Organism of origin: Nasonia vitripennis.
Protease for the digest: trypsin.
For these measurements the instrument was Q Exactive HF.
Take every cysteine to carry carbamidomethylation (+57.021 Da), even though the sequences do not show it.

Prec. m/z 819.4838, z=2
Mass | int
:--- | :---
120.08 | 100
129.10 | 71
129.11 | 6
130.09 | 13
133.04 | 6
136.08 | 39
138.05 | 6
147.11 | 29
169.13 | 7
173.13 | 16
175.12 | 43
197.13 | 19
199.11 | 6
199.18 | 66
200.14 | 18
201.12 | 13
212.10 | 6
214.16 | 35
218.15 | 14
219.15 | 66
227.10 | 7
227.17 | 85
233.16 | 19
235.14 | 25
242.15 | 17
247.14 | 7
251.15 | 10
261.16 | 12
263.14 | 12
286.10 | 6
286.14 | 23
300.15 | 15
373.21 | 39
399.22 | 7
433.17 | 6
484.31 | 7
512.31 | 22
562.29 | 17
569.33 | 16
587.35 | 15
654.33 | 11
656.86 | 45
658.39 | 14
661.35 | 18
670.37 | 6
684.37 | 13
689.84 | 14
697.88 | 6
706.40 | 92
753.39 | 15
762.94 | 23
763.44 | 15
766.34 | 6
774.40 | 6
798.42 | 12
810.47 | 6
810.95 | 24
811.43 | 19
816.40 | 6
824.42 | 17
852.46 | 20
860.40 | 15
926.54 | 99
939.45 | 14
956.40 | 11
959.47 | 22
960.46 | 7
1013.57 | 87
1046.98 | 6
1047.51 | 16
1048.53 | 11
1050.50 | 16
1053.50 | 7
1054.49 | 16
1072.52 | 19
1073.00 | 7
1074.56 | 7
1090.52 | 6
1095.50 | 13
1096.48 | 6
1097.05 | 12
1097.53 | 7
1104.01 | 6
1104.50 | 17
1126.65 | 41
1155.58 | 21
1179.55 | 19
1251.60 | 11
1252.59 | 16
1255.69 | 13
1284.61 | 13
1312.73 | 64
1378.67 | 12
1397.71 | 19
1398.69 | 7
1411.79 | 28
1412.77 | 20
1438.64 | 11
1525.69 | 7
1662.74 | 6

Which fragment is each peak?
{"129.11": "imm(R)", "175.12": "y1", "199.18": "a2", "227.17": "b2", "286.14": "int(VGE)", "300.15": "int(GEL)", "399.22": "int(LVGE)", "512.31": "b5", "587.35": "y5", "656.86": "y12 2+", "697.88": "y13-NH3 2+", "706.40": "y13 2+", "762.94": "y14 2+", "810.47": "prec-H2O 2+", "926.54": "y8", "1013.57": "y9", "1126.65": "y10", "1255.69": "y11", "1312.73": "y12", "1411.79": "y13"}

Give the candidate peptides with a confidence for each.
LLVGELSPNKGELIR
P(correct): 99%

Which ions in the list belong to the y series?
y1, y5, y8, y9, y10, y11, y12, y13 and y14.

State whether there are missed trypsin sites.
The number of missed sites is 1: after K10.

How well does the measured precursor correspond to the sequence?
Expected m/z 819.4829; deviation +1.1 ppm.